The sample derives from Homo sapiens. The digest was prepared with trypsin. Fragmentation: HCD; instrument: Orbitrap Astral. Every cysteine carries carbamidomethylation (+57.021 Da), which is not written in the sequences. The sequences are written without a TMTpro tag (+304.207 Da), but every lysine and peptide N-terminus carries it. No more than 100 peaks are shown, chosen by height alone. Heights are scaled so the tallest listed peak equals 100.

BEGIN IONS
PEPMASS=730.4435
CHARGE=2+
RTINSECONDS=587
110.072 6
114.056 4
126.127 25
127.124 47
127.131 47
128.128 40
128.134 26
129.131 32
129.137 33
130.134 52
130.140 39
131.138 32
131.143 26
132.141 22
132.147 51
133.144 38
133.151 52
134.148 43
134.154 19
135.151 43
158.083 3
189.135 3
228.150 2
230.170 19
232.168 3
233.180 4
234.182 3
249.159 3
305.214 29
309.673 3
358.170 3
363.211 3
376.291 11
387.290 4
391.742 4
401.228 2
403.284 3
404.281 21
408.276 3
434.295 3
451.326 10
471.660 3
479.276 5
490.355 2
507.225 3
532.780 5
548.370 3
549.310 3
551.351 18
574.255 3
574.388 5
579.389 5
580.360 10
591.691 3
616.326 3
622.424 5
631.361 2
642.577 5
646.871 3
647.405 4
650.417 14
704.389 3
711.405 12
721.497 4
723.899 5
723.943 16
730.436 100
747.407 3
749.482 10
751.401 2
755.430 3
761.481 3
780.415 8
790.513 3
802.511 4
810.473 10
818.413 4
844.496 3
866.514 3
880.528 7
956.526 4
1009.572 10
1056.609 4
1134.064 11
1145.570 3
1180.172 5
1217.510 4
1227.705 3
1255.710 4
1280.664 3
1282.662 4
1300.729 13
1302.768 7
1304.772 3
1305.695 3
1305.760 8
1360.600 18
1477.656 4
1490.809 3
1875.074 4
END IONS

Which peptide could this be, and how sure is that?
#1 VFVVMEK	99%

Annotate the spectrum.
reporter 126.127
reporter 127.124
reporter 127.131
reporter 128.128
reporter 128.134
reporter 129.131
reporter 129.137
reporter 130.134
reporter 130.140
reporter 131.138
reporter 131.143
reporter 132.141
reporter 132.147
reporter 133.144
reporter 133.151
reporter 134.148
reporter 134.154
reporter 135.151
whole tag 305.214
a1 376.291
b1 404.281
y1-NH3 434.295
y1 451.326
b2 551.351
y2 580.360
a3 622.424
b3 650.417
y3 711.405
a4 721.497
b4 749.482
y4 810.473
b5 880.528
b6 1009.572
y6 1056.609

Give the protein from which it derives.
Serine/threonine-protein kinase D1 (PRKD1, Q15139), residues 655 to 661 (not unique: other genes encoding it, 2).

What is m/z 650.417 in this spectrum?
You are looking at b3 at m/z 650.417, which corresponds to the first 3 residues (VFV), charge 1+.